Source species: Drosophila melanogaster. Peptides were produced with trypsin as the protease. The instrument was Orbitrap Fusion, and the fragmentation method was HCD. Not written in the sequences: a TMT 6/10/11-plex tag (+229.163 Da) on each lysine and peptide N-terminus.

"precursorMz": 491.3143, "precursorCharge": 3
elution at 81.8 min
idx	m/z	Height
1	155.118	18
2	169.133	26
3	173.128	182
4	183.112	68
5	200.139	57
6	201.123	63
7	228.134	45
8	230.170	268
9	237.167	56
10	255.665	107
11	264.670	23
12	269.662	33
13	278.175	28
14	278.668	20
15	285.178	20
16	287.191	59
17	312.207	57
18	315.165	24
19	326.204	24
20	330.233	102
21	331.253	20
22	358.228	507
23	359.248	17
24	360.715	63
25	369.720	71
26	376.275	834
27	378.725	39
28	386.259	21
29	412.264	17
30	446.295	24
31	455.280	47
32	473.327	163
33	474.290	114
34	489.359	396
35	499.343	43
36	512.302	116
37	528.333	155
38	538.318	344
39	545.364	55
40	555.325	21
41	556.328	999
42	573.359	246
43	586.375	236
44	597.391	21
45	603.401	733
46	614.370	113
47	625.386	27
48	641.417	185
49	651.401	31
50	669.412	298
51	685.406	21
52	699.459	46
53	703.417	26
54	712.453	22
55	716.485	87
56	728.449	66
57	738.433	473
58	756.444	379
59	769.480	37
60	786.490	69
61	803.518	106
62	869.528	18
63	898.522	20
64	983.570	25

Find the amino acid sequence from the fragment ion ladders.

The precursor sits at m/z 491.3143 with charge 3+, so the neutral mass is 1470.921 Da.

y ions: C-terminus first, starting mass water plus a proton (19.018):
y1 376.275: +357.257 = K(+229.16)
y2 489.359: +113.084 = L/I
y3 603.401: +114.042 = N
y4 716.485: +113.084 = L/I
y5 803.518: +87.033 = S
What is left from the last y ion to MH+: 668.41 = a stretch that the mass alone does not identify

b ions in order from the N-terminus, measured from a proton (1.007):
b1 287.191: +286.184 = G with the terminal +229.16
b2 358.228: +71.037 = A
b3 455.280: +97.052 = P
b4 556.328: +101.048 = T
b5 669.412: +113.084 = L/I
b6 756.444: +87.032 = S
b7 869.528: +113.084 = L/I
b8 983.570: +114.042 = N
Interval from the last b ion to the full peptide (MH+ less H2O): 470.35 = maybe K(+229.16) + L/I; order not shown

So the match is GAPTISINLK, and its mass works out to 1470.918 Da. Caveat: nothing in these steps tells L from I.

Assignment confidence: near certain, 99%
Identified fragments: 376.28 (y1+), 489.36 (y2+), 603.40 (y3+), 716.49 (y4+), 803.52 (y5+), 287.19 (b1+), 358.23 (b2+), 455.28 (b3+), 556.33 (b4+), 669.41 (b5+), 756.44 (b6+), 869.53 (b7+), 983.57 (b8+), 359.25 (y1-NH3+), 586.38 (y3-NH3+), 699.46 (y4-NH3+), 786.49 (y5-NH3+), 538.32 (b4-H2O+), 651.40 (b5-H2O+), 738.43 (b6-H2O+), 330.23 (a2+), 528.33 (a4+), 641.42 (a5+), 728.45 (a6+), 173.13 (internal-IS-CO), 183.11 (internal-IS-H2O), 200.14 (internal-IN-CO), 201.12 (internal-IS), 228.13 (internal-IN), 315.17 (internal-SIN), 230.17 (whole tag)
Further peaks fit a co-eluting peptide: PFVPVETPK, charge 3, m/z 491.30; its peaks: 473.33 (y2+), 474.29 (b2+), 573.36 (b3+), 703.42 (y4+), 769.48 (b5+), 898.52 (b6+)